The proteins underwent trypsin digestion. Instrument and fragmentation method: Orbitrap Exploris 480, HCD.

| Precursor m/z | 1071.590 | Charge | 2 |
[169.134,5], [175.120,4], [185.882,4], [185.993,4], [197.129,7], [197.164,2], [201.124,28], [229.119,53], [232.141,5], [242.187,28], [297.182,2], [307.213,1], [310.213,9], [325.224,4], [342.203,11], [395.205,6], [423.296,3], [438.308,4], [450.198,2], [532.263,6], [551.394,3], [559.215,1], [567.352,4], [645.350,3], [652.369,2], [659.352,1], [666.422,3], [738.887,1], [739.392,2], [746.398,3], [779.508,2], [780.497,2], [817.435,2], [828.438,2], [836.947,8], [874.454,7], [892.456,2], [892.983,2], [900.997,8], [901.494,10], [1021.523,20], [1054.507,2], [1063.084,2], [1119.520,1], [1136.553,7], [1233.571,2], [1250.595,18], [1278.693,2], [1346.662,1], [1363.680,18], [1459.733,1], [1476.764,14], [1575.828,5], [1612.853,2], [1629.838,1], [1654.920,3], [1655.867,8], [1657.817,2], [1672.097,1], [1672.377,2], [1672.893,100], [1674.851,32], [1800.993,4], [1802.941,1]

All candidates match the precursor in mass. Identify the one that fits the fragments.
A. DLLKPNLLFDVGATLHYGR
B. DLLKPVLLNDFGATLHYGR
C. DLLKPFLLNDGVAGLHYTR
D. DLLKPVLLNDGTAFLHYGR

The answer is DLLKPVLLNDFGATLHYGR, option B.

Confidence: 99%
Ions assigned: 1672.893 y15, 229.119 b2, 201.124 a2, 242.187 internal LK, 1021.523 y9, 1363.680 y12, 1250.595 y11, 1476.764 y13, 342.203 b3, 901.494 y16++ iso1, 310.213 internal PVL, 1655.867 y15-NH3, 900.997 y16++, 836.947 y15++, 197.129 internal PV, 1136.553 y10, 874.454 y8, 532.263 y4, 395.205 y3, 169.134 internal PV-CO, 1575.828 y14, 232.141 y2, 438.308 internal LKPV, 175.120 y1, 325.224 internal KPV, 567.352 b5, 1800.993 y16, 746.398 y6, 423.296 internal PVLL, 645.350 y5, 666.422 b6, 1063.084 precursor-NH3++, 817.435 y7, 779.508 b7, 1233.571 y11-NH3, 652.369 internal PVLLND, 828.438 y15-NH3++, 739.392 y13++ iso1, 738.887 y13++, 1346.662 y12-NH3, 1459.733 y13-NH3, 1119.520 y10-NH3